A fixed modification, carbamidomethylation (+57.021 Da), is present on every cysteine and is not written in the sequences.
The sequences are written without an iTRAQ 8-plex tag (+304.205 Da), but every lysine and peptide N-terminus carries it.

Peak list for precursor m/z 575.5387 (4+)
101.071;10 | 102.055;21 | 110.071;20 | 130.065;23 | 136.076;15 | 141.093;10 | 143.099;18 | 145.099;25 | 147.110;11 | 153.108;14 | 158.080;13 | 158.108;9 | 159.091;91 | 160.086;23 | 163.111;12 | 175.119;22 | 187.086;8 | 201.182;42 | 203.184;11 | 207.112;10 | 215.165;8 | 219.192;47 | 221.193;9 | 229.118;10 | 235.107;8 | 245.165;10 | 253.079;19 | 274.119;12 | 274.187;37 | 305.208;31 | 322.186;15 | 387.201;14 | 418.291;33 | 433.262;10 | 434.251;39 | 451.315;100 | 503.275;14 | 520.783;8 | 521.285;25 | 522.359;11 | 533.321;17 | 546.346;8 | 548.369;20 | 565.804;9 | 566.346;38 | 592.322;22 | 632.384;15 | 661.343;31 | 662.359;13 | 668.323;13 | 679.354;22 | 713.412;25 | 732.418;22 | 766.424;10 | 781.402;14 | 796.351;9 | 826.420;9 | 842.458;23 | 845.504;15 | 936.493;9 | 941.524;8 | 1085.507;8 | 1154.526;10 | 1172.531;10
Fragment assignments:
451.315 → y1
159.091 → imm W
434.251 → b1
566.346 → y2
661.343 → b4-18
521.285 → b2
713.412 → y3
842.458 → y4
592.322 → b3
679.354 → b4
102.055 → imm E
503.275 → b2-18
1172.531 → b9
1154.526 → b9-18
826.420 → b5
1085.507 → b8
941.524 → y5
Matches:
#1 ESASFSGDSWVEFDK (prob. 0.99)
Modified residues: only the fixed ones; Chemical formula: C89[13C]14H151N23[15N]2O34; Theoretical neutral mass: 2298.1266 Da; Precursor mass error: -0.4 ppm; Organism: Penaeus vannamei

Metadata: The sample comes from Penaeus vannamei. Conditions of this sample: material: hepatopancreas; treatment: white spot syndrome virus infection; time: 12 h post infection. The protease used was trypsin. The measurements were made on Q Exactive HF.